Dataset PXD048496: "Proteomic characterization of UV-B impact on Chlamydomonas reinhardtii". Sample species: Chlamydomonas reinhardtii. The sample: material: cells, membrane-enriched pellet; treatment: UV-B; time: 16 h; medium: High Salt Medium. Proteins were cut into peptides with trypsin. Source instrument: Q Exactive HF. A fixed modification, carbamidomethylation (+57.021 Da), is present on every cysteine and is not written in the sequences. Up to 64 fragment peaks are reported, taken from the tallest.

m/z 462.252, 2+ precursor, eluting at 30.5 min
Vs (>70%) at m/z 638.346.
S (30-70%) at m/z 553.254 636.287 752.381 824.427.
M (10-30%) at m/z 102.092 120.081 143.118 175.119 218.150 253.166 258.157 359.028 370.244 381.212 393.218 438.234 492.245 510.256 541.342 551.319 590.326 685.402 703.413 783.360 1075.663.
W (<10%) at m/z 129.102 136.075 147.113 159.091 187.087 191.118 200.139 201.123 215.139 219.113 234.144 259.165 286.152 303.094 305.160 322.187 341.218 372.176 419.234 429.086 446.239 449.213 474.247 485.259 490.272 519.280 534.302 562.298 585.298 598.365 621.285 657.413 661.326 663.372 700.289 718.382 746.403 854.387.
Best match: VWSLGYAK [firm]
Chemical formula: C45H66N10O11
Calculated monoisotopic mass: 922.4913 Da
Matched intensity: 32%
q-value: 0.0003
Source protein: Coatomer subunit beta' (CHLRE_02g118500v5, A8JGS8)
Location: 274-281
Protein's organism: Chlamydomonas reinhardtii
Precursor neutral mass: 922.489 Da
Ions assigned:
* 129.102 = y1-H2O
* 136.075 = Y immonium
* 147.113 = y1
* 159.091 = W immonium
* 200.139 = y2-H2O
* 201.123 = y2-NH3
* 218.150 = y2
* 258.157 = a2
* 286.152 = b2
* 381.212 = y3
* 438.234 = y4
* 551.319 = y5
* 638.346 = y6
* 824.427 = y7
Likely also present: KGIAPAFM[Oxidation]CAFR, charge 3, m/z 462.23; its peaks: y1 175.119, y2 322.187, b4 370.244, y4 553.254, b7 685.402, y5 700.289